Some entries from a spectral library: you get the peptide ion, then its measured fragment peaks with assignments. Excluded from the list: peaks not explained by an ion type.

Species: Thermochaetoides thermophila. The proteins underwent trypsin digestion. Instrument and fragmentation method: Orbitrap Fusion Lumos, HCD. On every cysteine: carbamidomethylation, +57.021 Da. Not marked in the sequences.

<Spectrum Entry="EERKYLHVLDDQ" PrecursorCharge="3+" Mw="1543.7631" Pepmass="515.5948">
<peak_mz>185.165 213.159 245.076 344.147 469.745 478.751 519.280 525.279 528.285 575.822 584.827 633.334 642.341 690.849 699.855 708.366 819.436 956.496</peak_mz>
<i>146 98 291 85 224 680 319 103 802 141 302 193 577 349 999 412 157 94</i>
<ion>"internal VL-CO" "internal VL" "y2-NH3" "internal LDD" "b7-H2O++" "b7++" "b8-H2O++" "b4-H2O" "b8++" "b9-H2O++" "b9++" "b10-H2O++" "b10++" "b11-H2O++" "b11++" "y11++" "b6" "b7"</ion>
</Spectrum>
Estimated confidence: 99%

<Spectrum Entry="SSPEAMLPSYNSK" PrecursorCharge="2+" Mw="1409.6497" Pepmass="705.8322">
<peak_mz>185.092 199.107 227.102 234.144 244.128 254.113 298.139 314.135 348.189 365.146 383.156 429.180 454.192 462.198 472.202 511.253 542.264 549.232 585.231 598.283 603.245 609.796 618.799 677.326 678.308 695.335 790.412 808.419 921.440 939.460 1010.496 1121.532 1139.540 1236.591</peak_mz>
<i>18 118 335 36 22 21 267 22 115 20 22 121 59 46 34 39 112 23 33 41 34 34 266 52 44 999 20 283 19 271 396 28 150 61</i>
<ion>"internal SP" "internal PE-CO" "internal PE" "y2" "a3" "b3-H2O" "internal PEA" "internal SPE" "y3" "internal SYN" "b4-H2O" "internal PEAM" "b5-H2O" "internal PSYN" "b5" "y4" "internal PEAML" "internal PSYNS" "b6-H2O" "y5" "b6" "y11-H2O++" "y11++" "y6-H2O" "y6-NH3" "y6" "y7-H2O" "y7" "y8-H2O" "y8" "y9" "y10-H2O" "y10" "y11"</ion>
</Spectrum>
Estimated confidence: 99%

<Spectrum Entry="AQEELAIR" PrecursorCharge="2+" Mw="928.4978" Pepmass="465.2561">
<peak_mz>183.076 200.103 288.203 359.240 420.732 472.324 601.366 712.398 730.408 841.440</peak_mz>
<i>201 244 57 155 114 179 269 84 999 245</i>
<ion>"b2-NH3" "b2" "y2" "y3" "y7-H2O++" "y4" "y5" "y6-H2O" "y6" "y7-NH3"</ion>
</Spectrum>
Estimated confidence: 99%